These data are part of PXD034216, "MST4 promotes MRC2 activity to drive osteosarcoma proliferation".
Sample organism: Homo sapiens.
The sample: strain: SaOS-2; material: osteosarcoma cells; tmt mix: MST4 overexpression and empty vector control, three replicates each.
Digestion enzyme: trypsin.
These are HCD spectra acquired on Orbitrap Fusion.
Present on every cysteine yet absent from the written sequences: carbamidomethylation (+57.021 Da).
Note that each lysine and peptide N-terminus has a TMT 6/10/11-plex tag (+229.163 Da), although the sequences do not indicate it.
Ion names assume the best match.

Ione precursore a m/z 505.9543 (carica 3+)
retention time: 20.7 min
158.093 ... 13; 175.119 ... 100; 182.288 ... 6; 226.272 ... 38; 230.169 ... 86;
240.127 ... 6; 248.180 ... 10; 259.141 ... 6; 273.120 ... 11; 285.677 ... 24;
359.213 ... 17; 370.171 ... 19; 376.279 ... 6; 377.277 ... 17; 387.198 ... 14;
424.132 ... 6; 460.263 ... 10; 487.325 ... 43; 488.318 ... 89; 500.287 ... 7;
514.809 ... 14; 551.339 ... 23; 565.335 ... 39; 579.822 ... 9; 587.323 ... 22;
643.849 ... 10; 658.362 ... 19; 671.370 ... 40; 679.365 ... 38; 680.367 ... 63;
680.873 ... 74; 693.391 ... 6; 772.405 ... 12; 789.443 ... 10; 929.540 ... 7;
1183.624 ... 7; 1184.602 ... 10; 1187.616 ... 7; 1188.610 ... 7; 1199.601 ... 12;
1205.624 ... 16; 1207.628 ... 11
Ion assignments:
158.09: y_1-17
175.12: y_1
230.17: tag ion
273.12: y_2-17
359.21: b_1
370.17: y_3-17
387.20: y_3
460.26: a_2
514.81: y_7^2+
565.34: b_6^2+
587.32: b_3
658.36: b_4
671.37: b_8^2+
772.41: b_5
929.54: y_6
Possible sequences:
1) EEVANKPDR: 99%
Elemental formula: C59[13C]8H112N16[15N]2O21
Monoisotopic mass: 1514.8459 Da
Mass error: -3.1 ppm
Backbone bonds with an ion: 7 of 8
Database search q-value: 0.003
Protein match: Telomerase-binding protein EST1A (SMG6, Q86US8)
Residues: 189-197